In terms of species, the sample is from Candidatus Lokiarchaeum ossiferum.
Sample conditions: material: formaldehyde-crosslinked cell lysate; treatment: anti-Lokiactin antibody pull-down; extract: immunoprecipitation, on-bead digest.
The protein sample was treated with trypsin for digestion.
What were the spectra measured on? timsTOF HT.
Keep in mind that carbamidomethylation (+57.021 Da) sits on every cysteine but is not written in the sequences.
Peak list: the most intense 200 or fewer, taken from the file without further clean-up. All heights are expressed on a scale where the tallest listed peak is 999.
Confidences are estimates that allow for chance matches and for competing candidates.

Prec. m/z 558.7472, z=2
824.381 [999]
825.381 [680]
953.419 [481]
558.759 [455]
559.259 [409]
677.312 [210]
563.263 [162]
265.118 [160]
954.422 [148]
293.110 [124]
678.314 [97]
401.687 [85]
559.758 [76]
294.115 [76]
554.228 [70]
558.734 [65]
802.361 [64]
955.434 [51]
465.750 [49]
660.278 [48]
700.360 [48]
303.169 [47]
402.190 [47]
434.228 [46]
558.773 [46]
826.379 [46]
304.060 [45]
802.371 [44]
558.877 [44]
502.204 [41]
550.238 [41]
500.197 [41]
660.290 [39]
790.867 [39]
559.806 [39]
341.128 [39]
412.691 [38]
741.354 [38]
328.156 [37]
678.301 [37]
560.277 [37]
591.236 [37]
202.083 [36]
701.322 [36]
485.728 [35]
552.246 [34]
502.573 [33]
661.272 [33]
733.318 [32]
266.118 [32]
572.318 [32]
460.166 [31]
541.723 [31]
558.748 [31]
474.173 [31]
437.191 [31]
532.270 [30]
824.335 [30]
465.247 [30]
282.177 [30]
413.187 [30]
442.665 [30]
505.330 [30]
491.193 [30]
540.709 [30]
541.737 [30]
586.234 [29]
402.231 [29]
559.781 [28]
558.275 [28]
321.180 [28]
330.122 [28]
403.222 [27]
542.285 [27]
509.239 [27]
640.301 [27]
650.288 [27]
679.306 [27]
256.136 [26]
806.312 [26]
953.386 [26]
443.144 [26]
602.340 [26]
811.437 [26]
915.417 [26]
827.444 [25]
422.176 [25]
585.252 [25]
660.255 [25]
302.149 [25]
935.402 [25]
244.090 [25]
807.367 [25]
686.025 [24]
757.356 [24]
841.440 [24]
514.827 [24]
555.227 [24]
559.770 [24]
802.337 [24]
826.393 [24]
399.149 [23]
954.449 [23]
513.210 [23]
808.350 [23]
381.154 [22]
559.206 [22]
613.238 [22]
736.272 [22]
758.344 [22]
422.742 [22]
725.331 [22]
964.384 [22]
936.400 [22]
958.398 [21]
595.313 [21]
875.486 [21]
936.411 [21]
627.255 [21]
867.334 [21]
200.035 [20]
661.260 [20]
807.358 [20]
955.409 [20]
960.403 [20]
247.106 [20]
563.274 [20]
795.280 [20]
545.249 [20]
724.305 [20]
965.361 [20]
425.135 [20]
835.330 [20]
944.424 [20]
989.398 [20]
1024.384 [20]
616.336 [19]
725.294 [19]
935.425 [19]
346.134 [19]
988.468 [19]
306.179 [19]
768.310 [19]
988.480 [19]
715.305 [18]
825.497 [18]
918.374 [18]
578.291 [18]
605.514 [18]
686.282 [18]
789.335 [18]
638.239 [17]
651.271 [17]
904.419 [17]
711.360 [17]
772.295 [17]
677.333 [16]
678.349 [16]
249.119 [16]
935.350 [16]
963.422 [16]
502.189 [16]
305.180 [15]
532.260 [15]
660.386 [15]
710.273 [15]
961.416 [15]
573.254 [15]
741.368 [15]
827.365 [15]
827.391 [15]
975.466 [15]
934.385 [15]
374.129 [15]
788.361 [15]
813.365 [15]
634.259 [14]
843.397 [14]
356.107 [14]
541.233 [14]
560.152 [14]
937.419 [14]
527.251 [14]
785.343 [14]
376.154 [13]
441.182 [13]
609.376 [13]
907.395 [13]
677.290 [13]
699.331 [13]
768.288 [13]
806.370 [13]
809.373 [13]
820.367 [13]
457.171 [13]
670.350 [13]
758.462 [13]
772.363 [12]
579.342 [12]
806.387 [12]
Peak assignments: 824.381 is y7 | 825.381 is y7 13C | 953.419 is y8 | 677.312 is y6 | 563.263 is y5 | 265.118 is a2 | 954.422 is y8 13C | 293.110 is b2 | 678.314 is y6 13C | 554.228 is b4 | 955.434 is y8 13C2 | 660.278 is y6-NH3 | 434.228 is y4 | 826.379 is y7 13C2 | 550.238 is p-NH3++ | 412.691 is y7++ | 266.118 is a2 13C | 460.166 is int. NEES | 558.748 is p++ | 422.176 is b3-H2O | 935.402 is y8-H2O | 555.227 is b4 13C | 936.400 is y8-H2O 13C | 936.411 is y8-H2O 13C | 807.358 is y7-NH3 | 795.280 is b6-NH3 | 545.249 is y5-H2O | 305.180 is y3 | 937.419 is y8-H2O 13C2 | 806.370 is y7-H2O
Best candidate: YEFNEESAK (0.99)
Modified residues: none | Formula: C49H69N11O19 | Precursor mass error: +2.4 ppm | Intensity explained: 42% | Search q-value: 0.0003 | Protein's organism: Candidatus Lokiarchaeum | Measured neutral mass: 1115.480 Da